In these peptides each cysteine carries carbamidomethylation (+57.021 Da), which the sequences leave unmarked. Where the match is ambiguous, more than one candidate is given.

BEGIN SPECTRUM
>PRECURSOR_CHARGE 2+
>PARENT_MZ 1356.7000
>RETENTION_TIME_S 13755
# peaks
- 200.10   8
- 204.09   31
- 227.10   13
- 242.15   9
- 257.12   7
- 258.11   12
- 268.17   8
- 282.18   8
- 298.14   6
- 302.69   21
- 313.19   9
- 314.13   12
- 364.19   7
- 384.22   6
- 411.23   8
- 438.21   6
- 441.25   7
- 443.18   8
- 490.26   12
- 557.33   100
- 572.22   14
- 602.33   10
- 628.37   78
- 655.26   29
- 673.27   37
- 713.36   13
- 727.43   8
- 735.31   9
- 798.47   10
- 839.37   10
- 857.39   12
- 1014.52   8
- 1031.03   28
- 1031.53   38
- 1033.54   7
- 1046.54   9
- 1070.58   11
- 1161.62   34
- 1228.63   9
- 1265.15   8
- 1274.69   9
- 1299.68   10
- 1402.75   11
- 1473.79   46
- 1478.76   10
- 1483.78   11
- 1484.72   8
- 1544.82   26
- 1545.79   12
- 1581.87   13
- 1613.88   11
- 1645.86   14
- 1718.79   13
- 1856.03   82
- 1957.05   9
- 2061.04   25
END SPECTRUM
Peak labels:
mz,ion
557.33,y5
628.37,y6 +A
727.43,y7 +V
798.47,y8 +A
1161.62,y11 +FSE
1274.69,y12 +L
1402.75,y13 +Q
1473.79,y14 +A
1544.82,y15 +A
1645.86,y16 +T
1856.03,y18 +PL
1957.05,y19 +T
282.18,b3 +LAP
411.23,b4 +E
857.39,b8
839.37,b8-18
200.10,AQ internal
227.10,PE internal
242.15,QL internal
268.17,VAP internal
313.19,AQL internal
314.13,PES internal
384.22,AAQL internal
443.18,PESE internal
572.22,PESEE internal
Putative peptide: LAPESEETPLTAAQLFSEAVAPAIEK
Assignment confidence: 99%
Also possible: -
Mods: none | Formula: C121H194N28O42 | Monoisotopic mass: 2711.3905 Da | Organism: Homo sapiens

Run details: Sampled organism(s): Homo sapiens. Sample details: strain: OVISE; material: cultured cells; genotype: ARID1A mutant with tet-inducible wild-type ARID1A; treatment: doxycycline (ARID1A induction); dose: 1 µg/ml; time: 96 h; medium: RPMI 1640 with 10% fetal calf serum. Fragmentation = HCD.